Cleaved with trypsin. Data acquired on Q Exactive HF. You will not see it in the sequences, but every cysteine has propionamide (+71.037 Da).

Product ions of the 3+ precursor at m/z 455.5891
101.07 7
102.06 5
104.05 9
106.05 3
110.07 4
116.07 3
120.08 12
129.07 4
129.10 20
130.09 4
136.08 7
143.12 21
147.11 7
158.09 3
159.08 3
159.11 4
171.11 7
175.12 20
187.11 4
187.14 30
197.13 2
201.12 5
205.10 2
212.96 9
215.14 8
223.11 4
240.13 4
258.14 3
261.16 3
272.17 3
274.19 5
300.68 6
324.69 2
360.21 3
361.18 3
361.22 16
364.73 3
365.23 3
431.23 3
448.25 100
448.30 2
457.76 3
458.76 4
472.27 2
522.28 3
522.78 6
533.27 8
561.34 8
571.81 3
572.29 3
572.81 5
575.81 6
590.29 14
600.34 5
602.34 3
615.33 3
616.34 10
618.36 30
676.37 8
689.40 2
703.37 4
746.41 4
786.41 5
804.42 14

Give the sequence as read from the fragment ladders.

Precursor at m/z 455.5891 and 3+, hence neutral mass 1363.745 Da.

y series read C-terminus first; origin at water plus a proton (19.018):
y1 175.12: +156.10 = R
y2 274.19: +99.07 = V
y3 361.22: +87.03 = S
y4 448.25: +87.03 = S
y5 561.34: +113.09 = L/I
y6 618.36: +57.02 = G
y? 746.41: +128.05 = a gap that fits Q, or A + G (order open)
MH+ minus the last y ion: 618.34 = unidentified residues

Here is the b series, read from the N-terminus and starting from a proton (1.007):
b2 215.14: +214.13 = a gap that fits L/I + T (order open)
b4 472.27: +257.13 = a gap that fits A + W, or E + K, or R + T (order open)
b6 676.37: +204.10 = a gap that fits F + G (order open)
b? 804.42: +128.05 = a gap that fits Q, or A + G (order open)

b 472.27 plus y 746.41 differs from the neutral mass plus two protons by 147.08 = F
b 676.37 plus y 746.41 differs from the neutral mass plus two protons by 57.02 = G
b 676.37 plus y 618.36 differs from the neutral mass plus two protons by 71.03 = A

Sequence with mass gaps: [gap 214.13][gap 257.13]FGAGLSSVR. L = Leu or Ile.

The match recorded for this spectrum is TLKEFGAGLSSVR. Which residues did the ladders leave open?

The gap of 214.13 is TL, calculated 214.132.
The gap of 257.13 is KE, calculated 257.138.
Calculated mass 1363.746 Da; observed 1363.745 Da.

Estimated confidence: confident, 99%
Ion assignments: 101.07 = int(GA-CO), 102.06 = immonium E, 120.08 = immonium F, 129.07 = int(GA), 143.12 = int(GL-CO), 158.09 = y1-NH3, 159.11 = int(SV-CO), 171.11 = int(GL), 175.12 = y1, 187.11 = int(SV), 187.14 = a2, 197.13 = b2-H2O, 201.12 = int(LS), 205.10 = int(FG), 215.14 = b2, 240.13 = int(KE-H2O), 258.14 = int(KE), 272.17 = y5-H2O 2+, 274.19 = y2, 300.68 = y6-H2O 2+, 361.22 = y3, 431.23 = y4-NH3, 448.25 = y4, 472.27 = b4, 561.34 = y5, 575.81 = y11 2+, 600.34 = y6-H2O, 618.36 = y6, 676.37 = b6, 746.41 = y8, 786.41 = b8-H2O, 804.42 = b8